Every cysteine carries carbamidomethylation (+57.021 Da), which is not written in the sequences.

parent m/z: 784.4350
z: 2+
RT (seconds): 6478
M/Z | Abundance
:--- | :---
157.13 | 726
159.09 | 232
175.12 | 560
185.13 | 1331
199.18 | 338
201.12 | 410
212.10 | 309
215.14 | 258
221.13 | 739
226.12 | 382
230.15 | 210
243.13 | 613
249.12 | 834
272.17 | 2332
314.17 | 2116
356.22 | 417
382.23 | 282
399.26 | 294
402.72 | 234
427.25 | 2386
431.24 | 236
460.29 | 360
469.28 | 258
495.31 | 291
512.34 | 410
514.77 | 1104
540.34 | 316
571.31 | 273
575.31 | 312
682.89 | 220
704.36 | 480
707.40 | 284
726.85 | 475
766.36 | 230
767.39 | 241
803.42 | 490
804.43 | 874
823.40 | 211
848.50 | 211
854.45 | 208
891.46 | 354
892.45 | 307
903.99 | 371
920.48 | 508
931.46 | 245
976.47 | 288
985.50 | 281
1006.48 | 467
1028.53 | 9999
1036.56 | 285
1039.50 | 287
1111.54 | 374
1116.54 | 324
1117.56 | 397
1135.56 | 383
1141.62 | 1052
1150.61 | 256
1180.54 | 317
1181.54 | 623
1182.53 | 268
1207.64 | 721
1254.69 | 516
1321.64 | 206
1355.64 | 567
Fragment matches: 157.13 a2+, 175.12 y1+, 185.13 b2+, 215.14 int. LE-CO, 226.12 int. PQ, 243.13 int. LE, 314.17 b3+, 356.22 int. LEL, 399.26 a4+, 427.25 b4+, 460.29 y4+, 512.34 a5+, 514.77 y9++, 540.34 b5+, 571.31 y10++, 575.31 y5+, 704.36 y6+, 803.42 y7+, 1028.53 y9+, 1141.62 y10+, 1207.64 b11+, 1254.69 y11+
Rank 1: ALELLPQVEDVVSR - secure, 99%
Modified residues: none; Monoisotopic mass: 1566.8617 Da; Explained intensity: 60%; Bond coverage: 10 of 13; Organism: Cricetulus griseus; Measured neutral mass: 1566.855 Da

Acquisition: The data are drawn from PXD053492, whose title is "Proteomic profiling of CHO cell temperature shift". Organism of origin: Cricetulus griseus. Sample details: strain: CHO-K1 (monoclonal antibody producing); material: cells; medium: SFM-II; treatment: temperature shift to 31 °C. Cleavage enzyme: trypsin. Acquisition: HCD on Orbitrap Eclipse.